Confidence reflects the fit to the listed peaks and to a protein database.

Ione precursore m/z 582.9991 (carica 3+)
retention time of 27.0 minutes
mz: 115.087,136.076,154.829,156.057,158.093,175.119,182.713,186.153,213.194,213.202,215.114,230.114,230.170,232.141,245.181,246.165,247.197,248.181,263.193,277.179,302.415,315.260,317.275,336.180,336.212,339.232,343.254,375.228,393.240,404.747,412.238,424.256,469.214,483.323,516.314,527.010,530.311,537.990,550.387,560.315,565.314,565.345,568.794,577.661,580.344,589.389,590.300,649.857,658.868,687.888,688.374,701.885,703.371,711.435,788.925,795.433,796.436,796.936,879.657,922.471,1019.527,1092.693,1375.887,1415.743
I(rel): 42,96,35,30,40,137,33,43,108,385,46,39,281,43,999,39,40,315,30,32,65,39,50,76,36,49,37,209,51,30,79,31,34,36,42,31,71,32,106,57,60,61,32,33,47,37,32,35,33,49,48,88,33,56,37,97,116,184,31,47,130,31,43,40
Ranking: {"[+229.1629]-LTQRPAYQQSIGR": "99%"}
PTMs: a TMT 6/10/11-plex tag on the N-terminus; Molecular formula: C73[13C]4H128N23[15N]O22; Theoretical neutral mass: 1745.9740 Da; Explained intensity: 25%; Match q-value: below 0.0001; Protein: Glutathione S-transferase (Synpcc7942_1256, Q31NT3); Order not shown by the fragments: T2-R4, A6-Y7, Q9-S10
Assignments: 230.17 -> whole tag, 175.12 -> y(1), 1019.53 -> y(9), 136.08 -> immonium Y, 701.89 -> b(10)^2, 336.18 -> y(6)-NH3^2, 530.31 -> b(7)^2, 560.32 -> y(5), 711.44 -> b(4)-NH3, 688.37 -> y(6), 922.47 -> y(8), 215.11 -> y(2)-NH3, 232.14 -> y(2), 158.09 -> y(1)-NH3, 315.26 -> a(1), 343.25 -> b(1), 649.86 -> b(9)-NH3^2, 404.75 -> b(5)-NH3^2

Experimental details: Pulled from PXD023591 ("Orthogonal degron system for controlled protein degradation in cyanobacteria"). Taxonomy: Synechococcus elongatus PCC 7942 = FACHB-805. Recorded for this sample: strain: PCC 7942; method: TMT labelling, nanoLC-MS/MS Q Exactive HF-X, HCD DDA; mixed conditions: uninduced, 2 h induced, 4 h induced degron system (3 replicates each). enzyme=trypsin.